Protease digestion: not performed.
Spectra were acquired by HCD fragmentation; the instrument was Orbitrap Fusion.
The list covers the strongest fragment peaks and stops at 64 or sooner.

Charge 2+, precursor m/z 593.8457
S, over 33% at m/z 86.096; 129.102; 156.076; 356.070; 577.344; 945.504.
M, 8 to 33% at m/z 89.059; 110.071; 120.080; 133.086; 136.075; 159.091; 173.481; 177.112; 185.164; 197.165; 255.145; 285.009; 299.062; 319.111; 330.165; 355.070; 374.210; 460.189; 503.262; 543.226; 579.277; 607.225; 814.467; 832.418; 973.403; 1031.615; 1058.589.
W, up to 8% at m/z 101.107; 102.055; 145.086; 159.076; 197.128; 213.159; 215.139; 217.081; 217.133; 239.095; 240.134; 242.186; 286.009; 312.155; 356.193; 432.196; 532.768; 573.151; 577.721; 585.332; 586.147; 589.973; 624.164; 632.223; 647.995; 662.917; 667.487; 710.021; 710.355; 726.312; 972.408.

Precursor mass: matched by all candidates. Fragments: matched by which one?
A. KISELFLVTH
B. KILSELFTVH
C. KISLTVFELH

B, i.e. KILSELFTVH. Number of matched b and y ions: 6 for A, 9 for B and 5 for C.

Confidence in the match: 99%
Explained peaks:
- 156.076: y1
- 86.096: immonium L/I
- 945.504: y8
- 120.080: immonium F
- 110.071: immonium H
- 832.418: y7
- 814.467: b7-17
- 1031.615: b9
- 1058.589: y9
- 255.145: y2
- 503.262: y4
- 330.165: internal LSE
- 585.332: prec-17^2
- 242.186: b2
- 356.193: y3
- 312.155: internal LSE-18
- 101.107: a1
- 102.055: immonium E